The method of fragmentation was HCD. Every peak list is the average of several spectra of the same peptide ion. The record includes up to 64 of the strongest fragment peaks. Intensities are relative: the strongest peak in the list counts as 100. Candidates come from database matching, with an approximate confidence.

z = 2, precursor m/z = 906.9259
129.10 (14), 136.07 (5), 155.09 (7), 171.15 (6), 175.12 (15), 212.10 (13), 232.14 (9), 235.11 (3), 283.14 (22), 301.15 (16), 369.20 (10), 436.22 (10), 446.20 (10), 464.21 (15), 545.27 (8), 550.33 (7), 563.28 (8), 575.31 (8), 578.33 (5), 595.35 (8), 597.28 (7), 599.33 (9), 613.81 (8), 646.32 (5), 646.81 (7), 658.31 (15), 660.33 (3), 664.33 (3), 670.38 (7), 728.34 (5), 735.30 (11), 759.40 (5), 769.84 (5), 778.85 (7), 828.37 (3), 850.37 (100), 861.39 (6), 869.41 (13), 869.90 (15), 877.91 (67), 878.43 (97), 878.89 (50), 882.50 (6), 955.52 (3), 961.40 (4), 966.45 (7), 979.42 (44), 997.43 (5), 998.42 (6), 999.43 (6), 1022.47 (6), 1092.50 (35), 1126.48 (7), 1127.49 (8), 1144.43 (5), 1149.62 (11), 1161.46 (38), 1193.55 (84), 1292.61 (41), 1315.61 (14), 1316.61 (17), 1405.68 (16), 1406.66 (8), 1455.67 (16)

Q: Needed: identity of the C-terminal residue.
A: Arginine, written R.

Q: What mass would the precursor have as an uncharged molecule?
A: Neutral mass: 1811.837 Da; formula: (m/z − 1.00728) × 2.

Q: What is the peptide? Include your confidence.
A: GAT(cam)AYVTLEPCSH(cam)HGR - probable

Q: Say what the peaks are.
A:
136.07 → Imm-Y
175.12 → y1
232.14 → y2
235.11 → internal AY
283.14 → internal AT(cam)A-H2O
301.15 → internal AT(cam)A
369.20 → y3
464.21 → internal AT(cam)AY
545.27 → y4-H2O
563.28 → y4
597.28 → y10 2+
646.81 → y11 2+
728.34 → y12 2+
735.30 → y6-H2O
850.37 → y7
869.41 → y15-H2O 2+
869.90 → y15-NH3 2+
961.40 → y8-H2O
979.42 → y8
1092.50 → y9
1193.55 → y10
1292.61 → y11
1455.67 → y12

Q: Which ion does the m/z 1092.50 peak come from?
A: The ion y9 accounts for m/z 1092.50: the last 9 residues (LEPCSHHGR), charge 1+.

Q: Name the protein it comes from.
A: Riboflavin biosynthesis protein RibD (ribD, P25539), residues 65 to 80.